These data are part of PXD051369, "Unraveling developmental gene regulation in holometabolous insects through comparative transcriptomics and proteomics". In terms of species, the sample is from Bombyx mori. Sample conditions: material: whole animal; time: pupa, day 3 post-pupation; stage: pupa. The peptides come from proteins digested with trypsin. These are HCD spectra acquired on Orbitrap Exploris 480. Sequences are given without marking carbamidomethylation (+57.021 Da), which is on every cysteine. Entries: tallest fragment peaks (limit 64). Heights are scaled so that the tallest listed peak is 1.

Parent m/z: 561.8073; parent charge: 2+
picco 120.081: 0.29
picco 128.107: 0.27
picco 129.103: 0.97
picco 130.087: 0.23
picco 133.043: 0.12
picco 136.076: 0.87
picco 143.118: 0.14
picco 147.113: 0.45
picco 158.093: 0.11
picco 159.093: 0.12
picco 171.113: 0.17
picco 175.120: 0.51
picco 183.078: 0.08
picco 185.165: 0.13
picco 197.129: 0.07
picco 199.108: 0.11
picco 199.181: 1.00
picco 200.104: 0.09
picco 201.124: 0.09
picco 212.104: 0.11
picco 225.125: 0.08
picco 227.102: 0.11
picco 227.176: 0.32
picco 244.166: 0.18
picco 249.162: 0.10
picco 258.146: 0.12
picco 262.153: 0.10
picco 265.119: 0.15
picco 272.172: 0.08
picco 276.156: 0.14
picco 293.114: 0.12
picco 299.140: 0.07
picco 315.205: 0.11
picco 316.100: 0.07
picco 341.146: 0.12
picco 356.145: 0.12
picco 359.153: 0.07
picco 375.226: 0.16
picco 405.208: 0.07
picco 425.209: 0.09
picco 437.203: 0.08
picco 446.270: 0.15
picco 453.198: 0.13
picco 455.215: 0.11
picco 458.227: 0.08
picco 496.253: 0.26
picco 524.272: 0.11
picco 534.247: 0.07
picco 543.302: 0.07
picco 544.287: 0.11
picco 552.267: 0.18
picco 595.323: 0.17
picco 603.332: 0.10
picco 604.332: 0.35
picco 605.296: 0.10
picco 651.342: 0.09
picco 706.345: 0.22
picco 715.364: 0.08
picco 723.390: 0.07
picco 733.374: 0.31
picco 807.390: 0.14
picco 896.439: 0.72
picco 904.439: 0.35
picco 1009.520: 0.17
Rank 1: ILYEGTAVEK
Confidence: confident
Alternatives: none close
Modified residues: none
Monoisotopic mass: 1121.5968 Da
Precursor mass error: +2.9 ppm
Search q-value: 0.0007
Measured neutral mass: 1121.600 Da
Annotated peaks: 199.181: a2 | 129.103: y1-18 | 136.076: immonium Y | 896.439: y8 | 147.113: y1 | 604.332: y6 | 227.176: b2 | 733.374: y7 | 130.087: y1-17 | 1009.520: y9 | 171.113: internal AV | 375.226: y3 | 265.119: internal YE-28 | 143.118: internal AV-28 | 276.156: y2 | 293.114: internal YE | 258.146: y2-18 | 715.364: y7-18